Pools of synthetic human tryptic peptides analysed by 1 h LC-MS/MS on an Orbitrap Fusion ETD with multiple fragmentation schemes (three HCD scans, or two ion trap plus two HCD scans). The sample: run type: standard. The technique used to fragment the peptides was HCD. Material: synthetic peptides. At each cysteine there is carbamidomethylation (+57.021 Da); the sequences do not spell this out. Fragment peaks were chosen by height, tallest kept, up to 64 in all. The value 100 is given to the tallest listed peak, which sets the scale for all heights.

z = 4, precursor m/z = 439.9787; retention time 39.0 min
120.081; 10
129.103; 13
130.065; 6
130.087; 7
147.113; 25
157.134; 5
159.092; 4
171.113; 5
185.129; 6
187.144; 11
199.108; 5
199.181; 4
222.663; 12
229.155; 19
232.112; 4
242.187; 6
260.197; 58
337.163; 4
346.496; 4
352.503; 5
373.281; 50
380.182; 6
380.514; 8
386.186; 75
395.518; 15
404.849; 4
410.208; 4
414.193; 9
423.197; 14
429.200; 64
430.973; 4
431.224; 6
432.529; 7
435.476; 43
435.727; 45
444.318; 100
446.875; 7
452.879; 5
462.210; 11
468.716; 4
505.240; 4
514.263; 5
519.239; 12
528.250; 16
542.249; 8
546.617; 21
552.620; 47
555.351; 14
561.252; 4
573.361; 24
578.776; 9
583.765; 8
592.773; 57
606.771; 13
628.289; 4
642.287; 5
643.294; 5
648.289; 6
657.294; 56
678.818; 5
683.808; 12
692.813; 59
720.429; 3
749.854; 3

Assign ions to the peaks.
{"147.11": "y1 +K", "260.20": "y2 +L", "373.28": "y3 +I", "187.14": "y3++", "444.32": "y4 +A", "222.66": "y4++", "573.36": "y5 +E", "720.43": "y6 +F", "552.62": "y13+++", "199.11": "b2 +TP", "519.24": "b8++", "346.50": "b8+++", "592.77": "b9++ +F", "395.52": "b9+++", "657.29": "b10++ +E", "692.81": "b11++ +A", "462.21": "b11+++", "129.10": "y1-H2O", "130.09": "y1-NH3", "242.19": "y2-H2O", "555.35": "y5-H2O", "583.77": "b9-H2O++", "648.29": "b10-H2O++", "683.81": "b11-H2O++", "171.11": "a2", "435.48": "parent-H2O++++", "435.73": "parent-NH3++++", "157.13": "internal AI-CO", "185.13": "internal AI", "120.08": "imm. F", "159.09": "imm. W"}

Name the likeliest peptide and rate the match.
1. TPEEKHEWFEAILK | 99%

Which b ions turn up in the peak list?
b2, b8, b9, b10 and b11.

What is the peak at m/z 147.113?
The ion y1 accounts for m/z 147.113: the last residue (K), charge 1+.

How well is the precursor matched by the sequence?
Computed m/z 439.9781, giving +1.4 ppm error.

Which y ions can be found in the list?
y1, y2, y3, y4, y5, y6 and y13.